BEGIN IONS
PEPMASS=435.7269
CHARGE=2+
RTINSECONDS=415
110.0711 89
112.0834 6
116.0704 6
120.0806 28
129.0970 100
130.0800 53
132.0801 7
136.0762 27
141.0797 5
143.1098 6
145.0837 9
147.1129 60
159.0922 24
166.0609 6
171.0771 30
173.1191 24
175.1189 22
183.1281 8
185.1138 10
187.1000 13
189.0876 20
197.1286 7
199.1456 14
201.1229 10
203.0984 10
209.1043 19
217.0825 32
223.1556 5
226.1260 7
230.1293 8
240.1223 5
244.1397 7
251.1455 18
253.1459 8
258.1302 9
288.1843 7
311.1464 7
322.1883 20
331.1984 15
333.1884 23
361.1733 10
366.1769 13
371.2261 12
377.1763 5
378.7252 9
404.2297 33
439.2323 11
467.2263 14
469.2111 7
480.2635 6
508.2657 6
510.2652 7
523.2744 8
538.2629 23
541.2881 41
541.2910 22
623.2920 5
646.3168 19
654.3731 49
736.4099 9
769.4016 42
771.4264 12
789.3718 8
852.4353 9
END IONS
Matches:
- ESLHATGR 95%
Mods: none; Formula: C35H59N13O13; Calculated monoisotopic mass: 869.4355 Da; Share of listed intensity explained: 34%; Neutral mass: 869.439 Da
Annotated peaks: 175.1189 y1, 333.1884 y3, 404.2297 y4, 541.2881 y5, 654.3731 y6, 217.0825 b2, 467.2263 b4, 538.2629 b5, 523.2744 y5-H2O, 189.0876 a2, 439.2323 a4, 510.2652 a5, 322.1883 internal-LHA, 110.0711 Imm-H

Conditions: Digestion protease: trypsin.